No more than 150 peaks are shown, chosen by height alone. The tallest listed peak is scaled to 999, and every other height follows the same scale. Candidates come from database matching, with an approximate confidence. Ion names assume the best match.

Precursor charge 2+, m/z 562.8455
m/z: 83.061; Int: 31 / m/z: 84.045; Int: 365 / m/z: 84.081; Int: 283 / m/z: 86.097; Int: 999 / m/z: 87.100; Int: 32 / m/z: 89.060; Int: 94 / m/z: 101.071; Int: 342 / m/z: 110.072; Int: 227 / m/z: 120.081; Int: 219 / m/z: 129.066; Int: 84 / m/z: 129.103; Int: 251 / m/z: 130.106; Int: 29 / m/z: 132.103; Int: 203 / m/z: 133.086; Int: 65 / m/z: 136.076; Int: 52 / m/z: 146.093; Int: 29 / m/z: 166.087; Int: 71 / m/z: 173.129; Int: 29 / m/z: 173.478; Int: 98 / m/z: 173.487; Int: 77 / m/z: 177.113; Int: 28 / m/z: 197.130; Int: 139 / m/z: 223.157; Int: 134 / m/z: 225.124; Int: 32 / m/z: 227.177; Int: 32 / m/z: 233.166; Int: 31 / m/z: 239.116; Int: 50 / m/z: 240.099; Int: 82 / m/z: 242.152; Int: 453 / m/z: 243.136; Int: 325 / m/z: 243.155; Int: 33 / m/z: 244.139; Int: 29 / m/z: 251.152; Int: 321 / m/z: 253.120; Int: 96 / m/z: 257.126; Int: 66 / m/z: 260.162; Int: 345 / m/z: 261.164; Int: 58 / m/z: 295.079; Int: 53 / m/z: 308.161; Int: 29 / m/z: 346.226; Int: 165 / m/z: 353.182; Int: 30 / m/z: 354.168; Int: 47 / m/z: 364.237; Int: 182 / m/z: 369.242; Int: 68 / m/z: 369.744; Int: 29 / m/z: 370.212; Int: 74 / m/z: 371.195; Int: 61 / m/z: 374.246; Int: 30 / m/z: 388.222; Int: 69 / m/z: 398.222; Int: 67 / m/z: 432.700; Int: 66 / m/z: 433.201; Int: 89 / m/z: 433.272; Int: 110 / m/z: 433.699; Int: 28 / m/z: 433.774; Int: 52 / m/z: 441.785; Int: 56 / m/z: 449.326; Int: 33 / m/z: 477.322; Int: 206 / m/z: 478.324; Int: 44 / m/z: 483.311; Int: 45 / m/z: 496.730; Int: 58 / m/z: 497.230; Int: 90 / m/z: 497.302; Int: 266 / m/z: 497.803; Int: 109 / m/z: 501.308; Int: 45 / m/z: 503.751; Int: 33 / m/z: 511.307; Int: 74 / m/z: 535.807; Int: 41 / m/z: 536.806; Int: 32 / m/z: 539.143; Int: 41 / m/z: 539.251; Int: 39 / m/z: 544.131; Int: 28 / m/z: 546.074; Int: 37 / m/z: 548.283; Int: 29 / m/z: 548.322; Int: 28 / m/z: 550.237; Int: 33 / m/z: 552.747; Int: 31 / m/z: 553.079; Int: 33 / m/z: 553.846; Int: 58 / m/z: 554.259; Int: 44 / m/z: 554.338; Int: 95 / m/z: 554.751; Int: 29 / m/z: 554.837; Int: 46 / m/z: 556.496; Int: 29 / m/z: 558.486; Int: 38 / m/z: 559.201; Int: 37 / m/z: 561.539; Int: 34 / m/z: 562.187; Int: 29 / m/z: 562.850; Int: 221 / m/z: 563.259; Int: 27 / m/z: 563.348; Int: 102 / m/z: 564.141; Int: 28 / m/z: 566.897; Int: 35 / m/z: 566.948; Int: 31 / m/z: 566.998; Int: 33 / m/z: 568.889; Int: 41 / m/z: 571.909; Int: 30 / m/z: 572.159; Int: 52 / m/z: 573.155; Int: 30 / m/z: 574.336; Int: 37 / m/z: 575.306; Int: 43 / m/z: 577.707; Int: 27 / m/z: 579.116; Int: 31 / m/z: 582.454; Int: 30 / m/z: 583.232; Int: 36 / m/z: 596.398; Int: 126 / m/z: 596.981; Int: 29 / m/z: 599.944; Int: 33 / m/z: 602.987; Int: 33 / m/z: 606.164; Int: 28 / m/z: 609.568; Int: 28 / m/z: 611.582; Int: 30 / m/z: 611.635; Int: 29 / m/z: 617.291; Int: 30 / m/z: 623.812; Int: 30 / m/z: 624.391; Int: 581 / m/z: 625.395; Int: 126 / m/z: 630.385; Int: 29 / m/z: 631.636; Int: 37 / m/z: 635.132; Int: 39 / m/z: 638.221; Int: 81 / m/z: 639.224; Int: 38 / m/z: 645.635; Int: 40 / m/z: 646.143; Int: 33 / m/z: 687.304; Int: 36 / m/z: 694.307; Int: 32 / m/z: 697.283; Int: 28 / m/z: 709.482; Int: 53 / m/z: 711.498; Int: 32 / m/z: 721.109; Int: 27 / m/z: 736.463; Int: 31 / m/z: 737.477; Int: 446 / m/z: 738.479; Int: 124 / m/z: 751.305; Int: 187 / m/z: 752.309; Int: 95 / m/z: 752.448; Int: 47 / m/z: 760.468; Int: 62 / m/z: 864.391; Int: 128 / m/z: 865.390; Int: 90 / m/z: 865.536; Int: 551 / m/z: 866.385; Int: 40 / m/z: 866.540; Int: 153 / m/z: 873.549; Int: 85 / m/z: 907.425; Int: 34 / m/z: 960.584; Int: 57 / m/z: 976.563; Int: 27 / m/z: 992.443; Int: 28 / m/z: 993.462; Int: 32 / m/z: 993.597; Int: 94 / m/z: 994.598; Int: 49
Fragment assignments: 84.045 (immonium Q-NH3); 86.097 (immonium L/I); 87.100 (immonium L/I isotope); 101.071 (immonium Q); 110.072 (immonium H); 120.081 (immonium F); 132.103 (y1); 223.157 (a2); 227.177 (LL internal); 233.166 (LF-CO internal); 242.152 (y2-H2O); 243.136 (y2-NH3); 243.155 (y2-H2O isotope); 244.139 (y2-NH3 isotope); 251.152 (b2); 257.126 (QQ internal); 260.162 (y2); 261.164 (LF internal); 346.226 (b3-H2O); 364.237 (b3); 369.242 (b6 2+); 369.744 (b6 2+ isotope); 370.212 (y3-H2O); 371.195 (y3-NH3); 374.246 (LLF internal); 388.222 (y3); 433.272 (b7 2+); 433.774 (b7 2+ isotope); 449.326 (a4); 477.322 (b4); 478.324 (b4 isotope); 497.302 (b8 2+); 497.803 (b8 2+ isotope); 501.308 (y4); 553.846 (prec-H2O 2+); 554.338 (prec-NH3 2+); 554.837 (prec-NH3 2+ isotope); 562.850 (prec 2+); 563.348 (prec 2+ isotope); 596.398 (a5); 624.391 (b5); 625.395 (b5 isotope); 709.482 (a6); 737.477 (b6); 738.479 (b6 isotope); 865.536 (b7); 866.540 (b7 isotope); 976.563 (b8-NH3); 993.597 (b8); 994.598 (b8 isotope)
First choice: HLLLFLQQL - secure, 99%
Mods: none
Precursor mass error: +1.0 ppm
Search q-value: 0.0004
Taxon: Homo sapiens
Measured neutral mass: 1123.676 Da
Residues the ladder does not order: H1-L2

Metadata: Sample: Homo sapiens. Experimental condition: run type: fraction series; strain: SK-N-MC expressing HLA-A*02:01; material: cells; health: Ewing sarcoma; treatment: interferon gamma; dose: 100 IU/mL; time: 24 h; extract: HLA class I peptides (bb7.2 immunoprecipitation); fraction: 8. There was no protease digestion in this experiment. Spectra were acquired by HCD fragmentation; the instrument was Orbitrap Fusion.